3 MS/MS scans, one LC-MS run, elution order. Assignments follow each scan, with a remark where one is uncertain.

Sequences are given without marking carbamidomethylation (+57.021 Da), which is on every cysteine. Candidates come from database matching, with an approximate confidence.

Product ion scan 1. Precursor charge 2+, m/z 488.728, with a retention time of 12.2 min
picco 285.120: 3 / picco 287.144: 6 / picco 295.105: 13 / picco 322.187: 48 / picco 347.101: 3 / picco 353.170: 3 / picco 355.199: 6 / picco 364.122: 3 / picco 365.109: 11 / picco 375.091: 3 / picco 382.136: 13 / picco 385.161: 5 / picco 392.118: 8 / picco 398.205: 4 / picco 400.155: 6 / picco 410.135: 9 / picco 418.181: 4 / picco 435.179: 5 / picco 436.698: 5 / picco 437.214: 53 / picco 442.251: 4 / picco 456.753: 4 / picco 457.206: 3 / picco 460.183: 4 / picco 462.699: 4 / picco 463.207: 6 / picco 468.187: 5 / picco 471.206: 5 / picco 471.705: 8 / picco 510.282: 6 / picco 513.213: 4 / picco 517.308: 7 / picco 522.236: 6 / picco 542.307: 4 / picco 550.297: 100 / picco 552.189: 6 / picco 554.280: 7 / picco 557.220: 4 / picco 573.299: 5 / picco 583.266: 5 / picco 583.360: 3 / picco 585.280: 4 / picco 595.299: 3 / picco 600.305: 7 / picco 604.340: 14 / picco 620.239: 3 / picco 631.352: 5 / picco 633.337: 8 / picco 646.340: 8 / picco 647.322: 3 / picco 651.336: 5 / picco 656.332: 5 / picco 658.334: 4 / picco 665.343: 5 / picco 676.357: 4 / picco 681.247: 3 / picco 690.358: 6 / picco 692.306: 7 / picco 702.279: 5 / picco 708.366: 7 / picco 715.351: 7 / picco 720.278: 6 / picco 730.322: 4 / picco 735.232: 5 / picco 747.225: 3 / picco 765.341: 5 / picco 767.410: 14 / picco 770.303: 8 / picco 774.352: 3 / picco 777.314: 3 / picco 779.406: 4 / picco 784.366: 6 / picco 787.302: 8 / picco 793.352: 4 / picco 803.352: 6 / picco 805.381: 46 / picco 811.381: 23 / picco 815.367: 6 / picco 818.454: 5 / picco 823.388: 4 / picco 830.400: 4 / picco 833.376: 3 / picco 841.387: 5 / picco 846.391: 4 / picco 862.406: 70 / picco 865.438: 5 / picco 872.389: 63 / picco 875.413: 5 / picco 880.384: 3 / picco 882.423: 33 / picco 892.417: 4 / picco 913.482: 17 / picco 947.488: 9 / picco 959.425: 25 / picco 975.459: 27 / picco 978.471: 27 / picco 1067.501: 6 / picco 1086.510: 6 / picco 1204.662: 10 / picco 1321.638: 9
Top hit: none found

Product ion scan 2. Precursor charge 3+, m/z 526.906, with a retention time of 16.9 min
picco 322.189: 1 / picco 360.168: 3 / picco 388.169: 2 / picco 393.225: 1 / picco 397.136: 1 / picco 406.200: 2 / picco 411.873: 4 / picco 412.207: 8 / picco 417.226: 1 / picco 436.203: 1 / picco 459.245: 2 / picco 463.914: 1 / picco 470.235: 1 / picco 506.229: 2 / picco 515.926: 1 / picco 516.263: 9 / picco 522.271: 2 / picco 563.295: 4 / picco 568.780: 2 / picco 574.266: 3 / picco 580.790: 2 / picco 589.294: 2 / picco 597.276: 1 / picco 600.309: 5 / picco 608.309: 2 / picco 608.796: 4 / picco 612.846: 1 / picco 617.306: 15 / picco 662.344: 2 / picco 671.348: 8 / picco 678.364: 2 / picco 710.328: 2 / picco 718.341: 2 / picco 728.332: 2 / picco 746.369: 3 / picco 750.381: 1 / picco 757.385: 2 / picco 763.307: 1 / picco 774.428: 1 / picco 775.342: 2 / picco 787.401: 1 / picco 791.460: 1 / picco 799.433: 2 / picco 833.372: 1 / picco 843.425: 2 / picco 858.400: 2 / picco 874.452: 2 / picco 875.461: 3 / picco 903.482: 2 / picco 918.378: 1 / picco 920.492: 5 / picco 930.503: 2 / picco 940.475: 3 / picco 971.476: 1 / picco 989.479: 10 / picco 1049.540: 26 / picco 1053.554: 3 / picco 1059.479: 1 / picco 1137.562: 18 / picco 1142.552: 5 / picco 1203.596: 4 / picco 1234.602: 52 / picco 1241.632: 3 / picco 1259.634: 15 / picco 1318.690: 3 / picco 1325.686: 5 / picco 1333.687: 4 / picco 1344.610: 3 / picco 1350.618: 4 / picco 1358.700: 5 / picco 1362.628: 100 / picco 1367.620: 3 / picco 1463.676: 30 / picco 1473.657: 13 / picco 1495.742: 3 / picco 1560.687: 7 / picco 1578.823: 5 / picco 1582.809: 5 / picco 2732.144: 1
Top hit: DTDSE(-h2o)EEIREAFR [low]; else DTDSEE(-h2o)EIREAFR [very low]
Too few site-determining ions to place the modification firmly.
Fragment matches for the leading candidate: 322.189: y2, 393.225: y3, 516.263: y8-H2O++, 522.271: y4, 580.790: y9++, 678.364: y5, 774.428: y6-NH3, 791.460: y6, 903.482: y7-NH3, 920.492: y7, 1049.540: y8, 1142.552: y9-H2O, 1344.610: y11-H2O, 1362.628: y11, 1463.676: y12

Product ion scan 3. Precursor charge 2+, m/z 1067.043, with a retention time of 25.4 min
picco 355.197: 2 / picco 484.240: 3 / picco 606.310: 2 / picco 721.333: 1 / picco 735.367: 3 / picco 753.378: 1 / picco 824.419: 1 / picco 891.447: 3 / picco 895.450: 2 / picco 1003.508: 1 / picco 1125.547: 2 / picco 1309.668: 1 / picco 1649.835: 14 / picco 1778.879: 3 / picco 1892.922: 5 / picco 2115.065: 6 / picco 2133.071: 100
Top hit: (fo)-VINEPTAAALAYGLDKSEDK [high]
Calculated monoisotopic mass: 2132.0637 Da
Share of listed intensity explained: 96%
Stretches of unproven order: P5-A7, A11-Y12, G13-L14, K16-K20
Fragment matches: 355.197: b3, 484.240: b4, 606.310: y5, 721.333: y6, 735.367: b7-H2O, 753.378: b7, 824.419: b8, 891.447: y8, 895.450: b9, 1003.508: y19++, 1125.547: y10, 1309.668: y12, 1649.835: y16, 1778.879: y17, 1892.922: y18, 2133.071: precursor

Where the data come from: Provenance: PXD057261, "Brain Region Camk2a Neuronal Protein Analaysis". The sample derives from Mus musculus. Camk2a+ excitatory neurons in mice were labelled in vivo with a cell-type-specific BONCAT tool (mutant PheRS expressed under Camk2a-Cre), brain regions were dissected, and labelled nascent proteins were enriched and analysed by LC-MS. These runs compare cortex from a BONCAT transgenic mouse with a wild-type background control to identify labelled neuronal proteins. Sample conditions: extract: BONCAT-labelled protein enrichment (DBCO beads). Peptides were generated by digestion with trypsin. Data acquired on timsTOF Pro.